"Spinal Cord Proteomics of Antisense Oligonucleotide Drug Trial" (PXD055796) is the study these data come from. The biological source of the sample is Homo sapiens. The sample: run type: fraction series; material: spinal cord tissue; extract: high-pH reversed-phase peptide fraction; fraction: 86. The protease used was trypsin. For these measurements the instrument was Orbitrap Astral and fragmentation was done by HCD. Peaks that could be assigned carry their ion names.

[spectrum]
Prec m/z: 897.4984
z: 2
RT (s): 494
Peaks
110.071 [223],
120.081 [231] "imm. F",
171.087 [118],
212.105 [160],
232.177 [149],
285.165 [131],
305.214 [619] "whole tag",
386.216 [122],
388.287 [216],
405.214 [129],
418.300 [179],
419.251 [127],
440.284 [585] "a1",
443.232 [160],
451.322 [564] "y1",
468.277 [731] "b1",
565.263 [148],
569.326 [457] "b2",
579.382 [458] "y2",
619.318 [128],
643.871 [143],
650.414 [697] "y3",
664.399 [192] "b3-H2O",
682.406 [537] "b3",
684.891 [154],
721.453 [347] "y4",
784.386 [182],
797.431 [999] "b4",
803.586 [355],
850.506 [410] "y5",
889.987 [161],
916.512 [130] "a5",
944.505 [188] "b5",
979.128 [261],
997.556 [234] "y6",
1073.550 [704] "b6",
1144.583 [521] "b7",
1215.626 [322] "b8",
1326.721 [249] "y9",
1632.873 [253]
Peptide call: (tmtpro)-YTLN(deam)FEAAQK(tmtpro), probability 99%
Modified residues: a TMTpro tag on the N-terminus, deamidation on N4 and a TMTpro tag on K10
Monoisotopic mass: 1792.9856 Da
Intensity explained: 72%
Cleavages seen: 9 of 9
Protein match: Versican core protein (VCAN, P13611)
Residues: 161-170
Protein's organism: Homo sapiens
Order taken from the database: none